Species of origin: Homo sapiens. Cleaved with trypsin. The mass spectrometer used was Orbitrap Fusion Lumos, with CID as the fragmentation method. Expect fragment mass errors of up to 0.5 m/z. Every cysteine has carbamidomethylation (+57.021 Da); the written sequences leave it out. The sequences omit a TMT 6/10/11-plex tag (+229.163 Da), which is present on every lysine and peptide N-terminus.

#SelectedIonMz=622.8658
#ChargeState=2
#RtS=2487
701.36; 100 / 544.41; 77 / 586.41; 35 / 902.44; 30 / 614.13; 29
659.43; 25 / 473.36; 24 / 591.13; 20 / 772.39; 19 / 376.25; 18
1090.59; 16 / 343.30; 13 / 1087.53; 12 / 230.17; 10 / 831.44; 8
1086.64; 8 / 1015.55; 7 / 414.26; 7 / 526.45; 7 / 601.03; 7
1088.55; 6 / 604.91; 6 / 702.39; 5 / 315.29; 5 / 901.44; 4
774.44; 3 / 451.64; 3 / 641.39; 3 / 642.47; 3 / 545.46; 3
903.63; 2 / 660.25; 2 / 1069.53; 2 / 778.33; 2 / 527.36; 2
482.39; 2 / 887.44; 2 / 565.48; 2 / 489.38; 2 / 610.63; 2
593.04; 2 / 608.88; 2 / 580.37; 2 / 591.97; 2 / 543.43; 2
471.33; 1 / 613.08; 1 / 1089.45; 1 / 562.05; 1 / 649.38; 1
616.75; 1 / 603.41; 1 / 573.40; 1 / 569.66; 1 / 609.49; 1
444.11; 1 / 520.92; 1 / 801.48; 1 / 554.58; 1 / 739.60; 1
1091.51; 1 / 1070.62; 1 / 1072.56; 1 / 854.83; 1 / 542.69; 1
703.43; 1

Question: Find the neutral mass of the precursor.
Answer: The value is 1243.717 Da, the product of (m/z − 1.00728) and 2.

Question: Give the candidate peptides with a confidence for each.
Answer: LAGDDAPK
Assignment confidence: 99%

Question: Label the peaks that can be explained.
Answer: 376.25: y1, 473.36: y2, 544.41: y3, 659.43: y4, 774.44: y5, 831.44: y6, 902.44: y7, 343.30: b1, 414.26: b2, 586.41: b4, 701.36: b5, 772.39: b6, 526.45: y3-H2O, 641.39: y4-H2O, 315.29: a1, 614.13: p-H2O²⁺, 545.46: y3 isotope, 660.25: y4 isotope, 702.39: b5 isotope, 903.63: y7 isotope

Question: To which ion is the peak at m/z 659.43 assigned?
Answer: m/z 659.43 corresponds to y4, i.e. the last 4 residues (DAPK), charge 1+.

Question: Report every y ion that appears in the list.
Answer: y1, y2, y3, y4, y5, y6 and y7.